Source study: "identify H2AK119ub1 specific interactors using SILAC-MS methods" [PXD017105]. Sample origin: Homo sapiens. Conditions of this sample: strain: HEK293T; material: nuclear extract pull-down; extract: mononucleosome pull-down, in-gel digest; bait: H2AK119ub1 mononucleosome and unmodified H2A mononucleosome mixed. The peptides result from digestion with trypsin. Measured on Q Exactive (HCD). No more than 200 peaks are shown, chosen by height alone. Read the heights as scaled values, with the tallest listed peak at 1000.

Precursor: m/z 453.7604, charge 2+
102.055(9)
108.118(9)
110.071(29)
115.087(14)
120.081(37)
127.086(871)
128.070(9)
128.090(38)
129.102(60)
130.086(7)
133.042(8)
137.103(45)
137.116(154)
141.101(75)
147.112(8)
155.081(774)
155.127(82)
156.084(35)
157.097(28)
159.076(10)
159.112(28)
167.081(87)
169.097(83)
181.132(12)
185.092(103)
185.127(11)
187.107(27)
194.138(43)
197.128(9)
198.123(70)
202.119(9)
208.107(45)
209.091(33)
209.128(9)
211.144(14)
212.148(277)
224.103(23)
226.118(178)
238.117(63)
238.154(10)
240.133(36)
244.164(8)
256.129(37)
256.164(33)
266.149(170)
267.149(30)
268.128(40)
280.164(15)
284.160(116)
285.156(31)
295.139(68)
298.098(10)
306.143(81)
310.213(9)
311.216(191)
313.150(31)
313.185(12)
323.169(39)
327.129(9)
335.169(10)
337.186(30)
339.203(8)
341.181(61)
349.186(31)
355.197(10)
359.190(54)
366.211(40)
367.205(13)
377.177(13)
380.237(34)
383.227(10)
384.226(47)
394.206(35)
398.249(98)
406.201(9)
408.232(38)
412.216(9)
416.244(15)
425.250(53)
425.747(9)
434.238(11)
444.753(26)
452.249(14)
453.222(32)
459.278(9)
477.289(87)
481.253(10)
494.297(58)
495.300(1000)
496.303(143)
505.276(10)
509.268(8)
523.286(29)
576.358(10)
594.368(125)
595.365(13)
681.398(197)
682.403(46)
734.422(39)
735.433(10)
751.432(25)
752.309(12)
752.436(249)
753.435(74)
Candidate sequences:
#1 GPASVPSVGK(+8.01), probability 0.99
Chemical formula: C33[13C]6H67N9[15N]2O13
Precursor mass error: +0.1 ppm
Backbone bonds with an ion: 9 of 9
Protein: Treacle protein (TCOF1, Q13428)
Location: 843-852
Neutral mass: 905.506 Da
Order not shown by the fragments: none
Fragment matches:
- 127.086: a2
- 128.090: a2 isotope
- 129.102: internal-VG-CO
- 137.116: y1-H2O
- 141.101: internal-PA-CO
- 155.081: b2
- 155.127: y1
- 156.084: b2 isotope
- 157.097: internal-VG
- 159.076: internal-AS
- 159.112: internal-SV-CO
- 167.081: internal-PS-H2O
- 169.097: internal-PA
- 185.092: internal-PS
- 187.107: internal-SV
- 194.138: y2-H2O
- 197.128: internal-VP
- 198.123: a3
- 208.107: b3-H2O
- 212.148: y2
- 226.118: b3
- 238.117: internal-PAS-H2O
- 256.129: internal-PAS
- 266.149: internal-SVP-H2O
- 267.149: internal-SVP-H2O isotope
- 284.160: internal-SVP
- 285.156: a4
- 295.139: b4-H2O
- 311.216: y3
- 313.150: b4
- 341.181: internal-PSVG
- 355.197: internal-PASV
- 380.237: y4-H2O
- 383.227: internal-VPSV
- 394.206: b5-H2O
- 398.249: y4
- 412.216: b5
- 416.244: y9-H2O++
- 425.250: y9++
- 444.753: precursor-H2O++
- 452.249: internal-PASVP
- 477.289: y5-H2O
- 495.300: y5
- 496.303: y5 isotope
- 509.268: b6
- 576.358: y6-H2O
- 594.368: y6
- 681.398: y7
- 682.403: y7 isotope
- 734.422: y8-H2O
- 752.436: y8
- 753.435: y8 isotope